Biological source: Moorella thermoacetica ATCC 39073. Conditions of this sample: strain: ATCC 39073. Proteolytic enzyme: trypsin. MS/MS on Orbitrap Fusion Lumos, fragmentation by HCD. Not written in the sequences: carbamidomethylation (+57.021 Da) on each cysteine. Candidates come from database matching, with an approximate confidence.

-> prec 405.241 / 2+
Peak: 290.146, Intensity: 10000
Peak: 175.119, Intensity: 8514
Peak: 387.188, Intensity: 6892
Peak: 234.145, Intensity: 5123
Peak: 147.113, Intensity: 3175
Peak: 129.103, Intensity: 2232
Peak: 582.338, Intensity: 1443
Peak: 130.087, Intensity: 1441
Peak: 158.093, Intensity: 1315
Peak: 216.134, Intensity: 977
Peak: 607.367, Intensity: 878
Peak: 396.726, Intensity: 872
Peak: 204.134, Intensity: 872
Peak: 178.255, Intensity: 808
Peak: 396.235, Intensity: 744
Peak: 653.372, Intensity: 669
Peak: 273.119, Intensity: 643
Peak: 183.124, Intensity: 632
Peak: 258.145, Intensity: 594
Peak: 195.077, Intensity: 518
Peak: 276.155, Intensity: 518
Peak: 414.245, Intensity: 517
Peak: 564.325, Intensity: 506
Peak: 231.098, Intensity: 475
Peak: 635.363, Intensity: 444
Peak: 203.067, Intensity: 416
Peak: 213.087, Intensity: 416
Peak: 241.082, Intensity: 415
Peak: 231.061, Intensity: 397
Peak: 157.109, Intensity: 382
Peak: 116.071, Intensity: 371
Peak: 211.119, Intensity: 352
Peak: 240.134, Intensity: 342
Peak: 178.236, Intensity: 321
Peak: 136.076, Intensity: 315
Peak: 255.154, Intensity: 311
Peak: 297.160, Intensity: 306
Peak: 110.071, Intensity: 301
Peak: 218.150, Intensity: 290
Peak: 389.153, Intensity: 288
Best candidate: RAPAPAAR
Assignment confidence: 99%
Mods: none; Molecular formula: C34H60N14O9; Calculated monoisotopic mass: 808.4668 Da
Peak identities:
* 157.109 = y1-H2O
* 158.093 = y1-NH3
* 175.119 = y1
* 211.119 = b2-NH3
* 240.134 = int(APA)
* 396.235 = b4
* 396.726 = precursor-NH3++
* 414.245 = y4
* 564.325 = b6
* 582.338 = y6
* 607.367 = a7
* 635.363 = b7
* 653.372 = y7